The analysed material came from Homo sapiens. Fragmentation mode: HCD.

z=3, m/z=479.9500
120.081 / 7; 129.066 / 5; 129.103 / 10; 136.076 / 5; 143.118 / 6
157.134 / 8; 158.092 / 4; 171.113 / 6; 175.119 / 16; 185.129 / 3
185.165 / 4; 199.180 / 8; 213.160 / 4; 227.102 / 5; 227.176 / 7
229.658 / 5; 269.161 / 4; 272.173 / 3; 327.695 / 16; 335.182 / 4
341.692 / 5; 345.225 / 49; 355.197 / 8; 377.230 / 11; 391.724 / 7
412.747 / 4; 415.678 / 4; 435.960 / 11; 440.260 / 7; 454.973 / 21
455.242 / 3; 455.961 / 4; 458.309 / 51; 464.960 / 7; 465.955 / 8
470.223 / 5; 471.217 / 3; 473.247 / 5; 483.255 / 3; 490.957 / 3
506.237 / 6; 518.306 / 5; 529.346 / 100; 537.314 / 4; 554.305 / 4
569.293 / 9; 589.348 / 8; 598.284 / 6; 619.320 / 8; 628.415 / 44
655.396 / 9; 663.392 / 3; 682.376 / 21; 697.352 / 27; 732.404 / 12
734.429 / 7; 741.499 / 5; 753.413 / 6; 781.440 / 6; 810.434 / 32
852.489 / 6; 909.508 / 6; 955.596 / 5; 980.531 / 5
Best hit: GAPEKDVLVAIGLR 0.90
Monoisotopic mass: 1436.8351 Da
Mass error: -4.8 ppm
Explained intensity: 64%
Backbone bonds with an ion: 9 of 13
Protein match: Hyaluronan and proteoglycan link protein 3 (HAPLN3, Q96S86)
Location: 95-108
Species: Homo sapiens
Fragment matches:
129.07  b2
143.12  VA-CO internal
157.13  AI-CO internal
158.09  y1-NH3
171.11  VA internal
175.12  y1
185.13  AI internal
185.17  VL-CO internal
213.16  VL internal
227.10  PE internal
229.66  y4 2+
345.23  y3
355.20  PEK internal
458.31  y4
470.22  PEKD internal
483.26  b5
529.35  y5
569.29  PEKDV internal
598.28  b6
628.42  y6
655.40  y12 2+
682.38  PEKDVL internal
697.35  b7
741.50  y7
810.43  b8
909.51  b9
955.60  y9